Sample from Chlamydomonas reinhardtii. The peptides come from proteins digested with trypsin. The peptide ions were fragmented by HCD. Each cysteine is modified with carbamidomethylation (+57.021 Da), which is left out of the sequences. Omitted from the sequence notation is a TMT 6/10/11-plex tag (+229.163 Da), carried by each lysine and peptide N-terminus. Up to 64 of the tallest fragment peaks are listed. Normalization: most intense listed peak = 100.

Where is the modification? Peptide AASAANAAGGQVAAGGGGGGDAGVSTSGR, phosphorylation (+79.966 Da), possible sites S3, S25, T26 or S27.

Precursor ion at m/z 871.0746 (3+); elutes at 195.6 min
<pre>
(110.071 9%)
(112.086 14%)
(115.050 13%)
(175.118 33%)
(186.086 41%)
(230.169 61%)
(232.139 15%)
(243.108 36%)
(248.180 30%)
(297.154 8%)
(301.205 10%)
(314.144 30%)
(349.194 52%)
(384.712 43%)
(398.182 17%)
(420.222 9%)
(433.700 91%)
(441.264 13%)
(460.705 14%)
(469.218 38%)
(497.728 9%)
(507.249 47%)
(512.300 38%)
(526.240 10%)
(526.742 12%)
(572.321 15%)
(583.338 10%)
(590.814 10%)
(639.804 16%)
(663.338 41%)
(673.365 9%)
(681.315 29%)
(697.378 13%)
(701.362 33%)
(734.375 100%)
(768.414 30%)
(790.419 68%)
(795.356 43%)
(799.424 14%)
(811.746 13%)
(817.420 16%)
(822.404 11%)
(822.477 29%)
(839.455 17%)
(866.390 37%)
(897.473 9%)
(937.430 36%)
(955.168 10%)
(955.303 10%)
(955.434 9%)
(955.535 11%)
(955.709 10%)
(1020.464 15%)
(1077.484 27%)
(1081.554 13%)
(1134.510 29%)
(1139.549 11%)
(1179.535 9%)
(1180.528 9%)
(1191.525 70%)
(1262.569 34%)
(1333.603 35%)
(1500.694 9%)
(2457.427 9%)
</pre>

The modified residue is S3: AAS(+79.97)AANAAGGQVAAGGGGGGDAGVSTSGR. S3 fits y5 at 507.249, y8 at 734.375 and y15 at 1191.525; the alternative, S25, fails to. On the basis of y5 at 507.249, y8 at 734.375 and y15 at 1191.525, the site that fits is S3, not T26. The assignment to S3 agrees with y5 at 507.249, y8 at 734.375 and y15 at 1191.525, while the assignment to S27 does not.

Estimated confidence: confident
Assigned peaks: Imm-R-NH3 (112.086); internal GG (115.050); y1 (175.118); internal AN (186.086); cleaved tag (230.169); y2 (232.139); internal GGQ (243.108); b1 (301.205); internal NAAG (314.144); y4 (420.222); b3-H3PO4 (441.264); y5 (507.249); b4-H3PO4 (512.300); b5-H3PO4 (583.338); y7 (663.338); b5 (681.315); b6-H3PO4 (697.378); y8 (734.375); b7-H3PO4 (768.414); b6 (795.356); b8-H3PO4 (839.455); b7 (866.390); b8 (937.430); y12 (1020.464); y13 (1077.484); b11-H3PO4 (1081.554); y14 (1134.510); b11 (1179.535); b11 M+1 (1180.528); y15 (1191.525); y16 (1262.569); y17 (1333.603)